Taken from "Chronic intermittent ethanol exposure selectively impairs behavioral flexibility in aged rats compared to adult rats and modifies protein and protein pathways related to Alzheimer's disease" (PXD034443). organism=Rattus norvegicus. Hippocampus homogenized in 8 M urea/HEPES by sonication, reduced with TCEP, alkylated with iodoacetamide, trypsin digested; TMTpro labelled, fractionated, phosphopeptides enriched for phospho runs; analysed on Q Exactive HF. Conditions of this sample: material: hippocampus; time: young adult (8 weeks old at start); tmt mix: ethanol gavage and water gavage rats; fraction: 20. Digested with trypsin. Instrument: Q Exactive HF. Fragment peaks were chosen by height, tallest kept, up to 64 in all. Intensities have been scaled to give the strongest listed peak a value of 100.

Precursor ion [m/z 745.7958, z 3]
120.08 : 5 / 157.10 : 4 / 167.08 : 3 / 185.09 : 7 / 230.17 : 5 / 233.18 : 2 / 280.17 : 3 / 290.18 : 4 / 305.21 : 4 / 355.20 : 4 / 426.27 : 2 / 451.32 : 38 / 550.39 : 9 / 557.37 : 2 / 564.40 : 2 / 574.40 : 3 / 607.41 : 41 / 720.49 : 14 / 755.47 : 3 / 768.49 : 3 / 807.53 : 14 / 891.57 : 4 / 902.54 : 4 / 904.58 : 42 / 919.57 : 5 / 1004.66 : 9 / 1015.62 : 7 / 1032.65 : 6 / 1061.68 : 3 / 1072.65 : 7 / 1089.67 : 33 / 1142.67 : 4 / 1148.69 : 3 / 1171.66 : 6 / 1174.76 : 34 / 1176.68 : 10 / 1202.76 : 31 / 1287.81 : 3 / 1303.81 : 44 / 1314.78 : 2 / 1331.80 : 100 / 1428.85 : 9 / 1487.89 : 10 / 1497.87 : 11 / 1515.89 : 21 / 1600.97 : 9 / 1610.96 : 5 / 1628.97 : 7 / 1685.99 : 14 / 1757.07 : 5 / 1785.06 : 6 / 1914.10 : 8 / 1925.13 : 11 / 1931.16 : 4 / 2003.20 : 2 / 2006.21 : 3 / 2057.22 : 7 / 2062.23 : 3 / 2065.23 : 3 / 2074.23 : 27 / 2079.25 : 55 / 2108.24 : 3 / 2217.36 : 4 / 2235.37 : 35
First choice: [TMTpro]-IRPTFIGIEPSLGVK[TMTpro] - confident
PTMs: a TMTpro tag on the N-terminus and a TMTpro tag on K15
Calculated monoisotopic mass: 2234.3648 Da
Intensity explained: 78%
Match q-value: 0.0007
Precursor neutral mass: 2234.366 Da
Residues the ladder does not order: I1-R2, P3-F5
Peak identities: 120.08 [F immonium] | 157.10 [int. GV] | 167.08 [int. PS-H2O] | 185.09 [int. PS] | 305.21 [intact tag] | 355.20 [int. PSLG] | 451.32 [y1] | 550.39 [y2] | 557.37 [b2-NH3] | 574.40 [b2] | 607.41 [y3] | 720.49 [y4] | 755.47 [b4-NH3] | 807.53 [y5] | 891.57 [a5] | 902.54 [b5-NH3] | 904.58 [y6] | 919.57 [b5] | 1004.66 [a6] | 1015.62 [b6-NH3] | 1032.65 [b6] | 1061.68 [a7] | 1072.65 [b7-NH3] | 1089.67 [b7] | 1174.76 [a8] | 1202.76 [b8] | 1303.81 [a9] | 1314.78 [b9-NH3] | 1331.80 [b9] | 1428.85 [b10] | 1487.89 [a11] | 1497.87 [b11-H2O] | 1515.89 [b11] | 1600.97 [a12] | 1610.96 [b12-H2O] | 1628.97 [b12] | 1685.99 [b13] | 1757.07 [a14] | 1785.06 [b14] | 2235.37 [precursor]